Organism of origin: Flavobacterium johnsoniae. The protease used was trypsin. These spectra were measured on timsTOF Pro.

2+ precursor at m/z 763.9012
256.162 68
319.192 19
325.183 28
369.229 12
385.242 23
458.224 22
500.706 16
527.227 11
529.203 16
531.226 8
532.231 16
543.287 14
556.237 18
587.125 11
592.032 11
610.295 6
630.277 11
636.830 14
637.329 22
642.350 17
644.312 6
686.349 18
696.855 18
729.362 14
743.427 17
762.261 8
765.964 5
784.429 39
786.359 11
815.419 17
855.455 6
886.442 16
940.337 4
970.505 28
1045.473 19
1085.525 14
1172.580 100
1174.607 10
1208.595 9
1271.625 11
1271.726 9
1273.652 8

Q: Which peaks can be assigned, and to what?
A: 319.192 y3 +TAK, 543.287 y5 +HS, 642.350 y6 +V, 784.429 y8 +AA, 970.505 y9 +W, 1085.525 y10 +D, 1172.580 y11 +S, 1271.625 y12 +V, 256.162 b3 +GVV, 1208.595 b12, 385.242 internal VVVS

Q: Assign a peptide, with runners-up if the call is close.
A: GVVVSDWAAVHSTAK
Confidence: 99%

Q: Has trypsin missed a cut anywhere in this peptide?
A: There are none.

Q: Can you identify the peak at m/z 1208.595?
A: It is b12 at m/z 1208.595: the first 12 residues (GVVVSDWAAVHS), charge 1+.